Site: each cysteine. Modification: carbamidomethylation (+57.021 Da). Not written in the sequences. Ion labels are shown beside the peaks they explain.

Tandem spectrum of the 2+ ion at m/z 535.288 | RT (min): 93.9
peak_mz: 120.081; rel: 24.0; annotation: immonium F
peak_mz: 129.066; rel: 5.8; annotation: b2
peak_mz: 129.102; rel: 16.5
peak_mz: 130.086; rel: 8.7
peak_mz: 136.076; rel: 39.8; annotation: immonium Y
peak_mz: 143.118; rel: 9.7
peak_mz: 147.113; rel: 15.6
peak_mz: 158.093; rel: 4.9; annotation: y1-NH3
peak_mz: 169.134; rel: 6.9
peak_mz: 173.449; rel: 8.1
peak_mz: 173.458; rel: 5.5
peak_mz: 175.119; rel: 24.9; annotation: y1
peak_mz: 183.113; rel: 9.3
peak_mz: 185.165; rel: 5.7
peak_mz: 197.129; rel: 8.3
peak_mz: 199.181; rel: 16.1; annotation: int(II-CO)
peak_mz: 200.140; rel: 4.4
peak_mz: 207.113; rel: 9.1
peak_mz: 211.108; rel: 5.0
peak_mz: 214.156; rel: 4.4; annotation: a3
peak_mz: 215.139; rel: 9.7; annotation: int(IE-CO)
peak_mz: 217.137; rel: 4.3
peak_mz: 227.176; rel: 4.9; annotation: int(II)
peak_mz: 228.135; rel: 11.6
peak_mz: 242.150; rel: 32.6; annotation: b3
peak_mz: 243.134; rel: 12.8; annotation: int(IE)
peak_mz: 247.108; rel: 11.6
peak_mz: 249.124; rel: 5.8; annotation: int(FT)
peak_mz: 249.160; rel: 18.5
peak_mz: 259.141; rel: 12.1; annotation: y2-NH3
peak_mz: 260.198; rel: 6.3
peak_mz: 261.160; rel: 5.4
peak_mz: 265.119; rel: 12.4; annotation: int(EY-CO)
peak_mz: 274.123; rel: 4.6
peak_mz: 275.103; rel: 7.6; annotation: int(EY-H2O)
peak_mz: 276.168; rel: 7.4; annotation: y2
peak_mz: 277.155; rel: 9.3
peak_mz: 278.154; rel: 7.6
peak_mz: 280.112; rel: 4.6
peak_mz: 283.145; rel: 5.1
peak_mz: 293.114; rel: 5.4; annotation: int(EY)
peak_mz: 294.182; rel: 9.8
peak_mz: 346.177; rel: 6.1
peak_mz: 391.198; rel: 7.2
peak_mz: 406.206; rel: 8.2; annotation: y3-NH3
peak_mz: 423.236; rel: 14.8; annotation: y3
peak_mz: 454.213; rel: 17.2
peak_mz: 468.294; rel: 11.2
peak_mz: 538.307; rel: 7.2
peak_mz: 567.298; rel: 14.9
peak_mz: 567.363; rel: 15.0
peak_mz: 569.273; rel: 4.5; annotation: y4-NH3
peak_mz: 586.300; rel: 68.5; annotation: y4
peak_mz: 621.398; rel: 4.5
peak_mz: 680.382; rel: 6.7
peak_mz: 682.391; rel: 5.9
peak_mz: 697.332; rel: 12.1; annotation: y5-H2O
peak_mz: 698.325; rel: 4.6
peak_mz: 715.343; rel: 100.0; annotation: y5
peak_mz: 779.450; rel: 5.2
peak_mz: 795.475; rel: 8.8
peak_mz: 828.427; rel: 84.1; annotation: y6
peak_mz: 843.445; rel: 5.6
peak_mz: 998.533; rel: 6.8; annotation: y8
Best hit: AGIIEYFTR - 0.99
Formula: C50H76N12O14
Intensity explained: 61%
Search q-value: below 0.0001
From protein: SnoaL-like polyketide cyclase (HMPREF0397_0535, D5RBF0)
Residues: 48-56
Species: Fusobacterium nucleatum
Measured neutral mass: 1068.561 Da
Residues the ladder does not order: none

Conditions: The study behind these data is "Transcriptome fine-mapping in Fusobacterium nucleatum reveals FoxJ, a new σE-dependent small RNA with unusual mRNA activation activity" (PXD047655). Taxon: Fusobacterium nucleatum subsp. nucleatum ATCC 23726. Recorded for this sample: strain: ATCC 23726; material: cells; genome: NZ_CP028109.1. Digested with trypsin. Precursors were fragmented using HCD; instrument: Orbitrap Fusion.